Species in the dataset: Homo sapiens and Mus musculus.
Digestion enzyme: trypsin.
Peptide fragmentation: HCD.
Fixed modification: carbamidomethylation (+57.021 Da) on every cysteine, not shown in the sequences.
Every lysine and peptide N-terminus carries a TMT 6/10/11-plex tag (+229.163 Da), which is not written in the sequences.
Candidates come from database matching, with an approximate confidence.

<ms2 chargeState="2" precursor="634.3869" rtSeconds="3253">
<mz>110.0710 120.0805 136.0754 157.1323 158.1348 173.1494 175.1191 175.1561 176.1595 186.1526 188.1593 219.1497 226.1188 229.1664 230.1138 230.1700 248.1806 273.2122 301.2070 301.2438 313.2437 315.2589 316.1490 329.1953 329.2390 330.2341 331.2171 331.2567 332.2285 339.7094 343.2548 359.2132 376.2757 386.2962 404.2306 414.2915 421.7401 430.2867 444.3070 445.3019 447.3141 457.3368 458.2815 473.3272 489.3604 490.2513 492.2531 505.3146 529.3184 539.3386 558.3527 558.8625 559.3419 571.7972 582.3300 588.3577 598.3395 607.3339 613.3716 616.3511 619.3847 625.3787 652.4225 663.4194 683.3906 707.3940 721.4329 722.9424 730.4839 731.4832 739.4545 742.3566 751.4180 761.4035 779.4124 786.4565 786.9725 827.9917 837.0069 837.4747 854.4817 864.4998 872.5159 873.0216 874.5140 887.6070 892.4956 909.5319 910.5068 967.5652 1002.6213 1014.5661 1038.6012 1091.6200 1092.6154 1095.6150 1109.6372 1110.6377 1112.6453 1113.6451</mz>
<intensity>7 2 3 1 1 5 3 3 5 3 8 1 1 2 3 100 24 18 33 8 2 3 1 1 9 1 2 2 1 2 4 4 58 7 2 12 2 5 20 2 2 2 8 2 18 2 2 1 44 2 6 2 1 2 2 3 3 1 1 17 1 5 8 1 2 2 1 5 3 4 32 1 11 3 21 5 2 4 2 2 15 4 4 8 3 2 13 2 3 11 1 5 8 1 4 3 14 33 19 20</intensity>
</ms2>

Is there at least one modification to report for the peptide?
Modifications to report: none.

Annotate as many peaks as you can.
y1 +K = 376.2757 | y2 +I = 489.3604 | y3 +Y = 652.4225 | y4 +S = 739.4545 | y5 +D = 854.4817 | y6 +I = 967.5652 | b1 +A = 301.2070 | b2 +I = 414.2915 | b3 +D = 529.3184 | b4 +S = 616.3511 | b5 +Y = 779.4124 | b6 +I = 892.4956 | b4-18 = 598.3395 | b5-18 = 761.4035 | a1 = 273.2122 | a2 = 386.2962 | a4 = 588.3577 | a5 = 751.4180 | a6 = 864.4998 | prec-18^2 = 625.3787 | internal IDS = 316.1490 | immonium Y = 136.0754 | whole tag = 230.1700

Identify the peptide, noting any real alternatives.
1) AIDSYIK 0.99